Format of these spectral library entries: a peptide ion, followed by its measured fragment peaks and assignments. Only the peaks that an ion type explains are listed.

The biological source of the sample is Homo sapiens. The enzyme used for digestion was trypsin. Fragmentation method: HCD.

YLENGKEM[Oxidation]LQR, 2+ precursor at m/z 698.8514
136.08	35	Y immonium
175.12	25	y1
215.14	8	int. LE-CO
243.14	3	int. LE
249.16	100	a2
277.16	46	b2
303.18	9	y2
406.20	8	b3
499.30	14	y4-CH4SO
560.77	5	y9++
563.30	9	y4
577.27	5	b5
628.34	17	y5-CH4SO
666.85	26	prec-CH4SO++
690.34	4	prec-NH3++
692.34	29	y5
820.43	7	y6
877.47	22	y7
927.50	8	y8-CH4SO
991.50	8	y8
1103.53	6	y9-NH3
1120.53	19	y9
Posterior probability: 99%

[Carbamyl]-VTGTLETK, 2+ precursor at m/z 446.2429
102.06	3	E immonium
115.09	100	a1
129.10	8	y1-H2O
130.09	3	y1-NH3
143.08	53	b1
147.11	9	y1
226.12	3	b2-H2O
230.15	3	y2-H2O
244.13	5	b2
248.16	23	y2
260.12	4	int. TGT
283.14	3	b3-H2O
359.19	7	y3-H2O
366.20	5	y7-H2O++
377.20	6	y3
490.29	7	y4
591.33	7	y5
630.35	5	y6-H2O
648.36	37	y6
731.39	10	y7-H2O
749.40	68	y7
Posterior probability: 99%

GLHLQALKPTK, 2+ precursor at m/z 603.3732
110.07	29	H immonium
129.10	25	y1-H2O
130.09	4	y1-NH3
143.12	3	a2
147.11	16	y1
171.11	2	b2
199.11	3	int. PT
223.16	3	int. LH-CO
230.15	3	y2-H2O
242.19	3	int. LK
248.16	12	y2
251.15	28	int. LH
290.16	44	b3-H2O
308.17	100	b3
313.19	10	int. LQA
327.20	17	y3-H2O
345.21	97	y3
379.21	4	int. HLQ
393.26	10	a4
421.26	38	b4
426.27	4	int. LQAL
455.30	9	y4-H2O
473.31	29	y4
509.32	3	y9-H2O++
518.32	14	y9++
518.82	17	y9++ isotope
549.32	18	b5
592.36	2	a6
594.37	11	prec-H2O++
620.35	23	b6
639.42	2	y6-H2O
657.44	17	y6
705.44	8	a7
716.42	3	b7-NH3
733.44	47	b7
767.48	10	y7-H2O
768.47	16	y7-NH3
785.49	28	y7
861.53	23	b8
898.58	32	y8
Posterior probability: 99%

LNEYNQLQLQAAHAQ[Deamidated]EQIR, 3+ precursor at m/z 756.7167
110.07	9	H immonium
136.08	28	Y immonium
175.12	27	y1
200.14	18	a2
211.11	58	b2-NH3
216.10	8	int. NE-CO
226.08	31	int. NE-H2O
228.13	91	b2
242.15	33	int. QL
243.11	26	int. NQ
244.09	25	int. NE
278.11	12	int. YN
313.19	8	int. LQA
339.17	10	b3-H2O
340.15	31	b3-NH3
356.19	16	int. NQL
357.18	58	b3
370.21	10	int. QLQ
389.15	23	int. NEY-H2O
406.17	12	int. YNQ
407.15	21	int. NEY
416.26	23	y3
441.72	15	y7++
512.76	8	y9++
545.30	35	y4
567.78	8	y10-H2O++
633.33	23	y11++
674.35	34	y5
688.36	14	y12-H2O++
688.85	28	y12-NH3++
697.36	12	y12++
745.39	86	y6
753.91	26	y13++
809.42	11	y14-NH3++
817.93	9	y14++
874.95	16	y15++
875.46	20	y15++ isotope
882.44	100	y7
953.48	79	y8
956.49	15	y16++
1024.52	89	y9
1135.56	23	y10-NH3
1152.57	54	y10
1265.66	36	y11
1376.69	8	y12-NH3
1393.71	21	y12
Posterior probability: 99%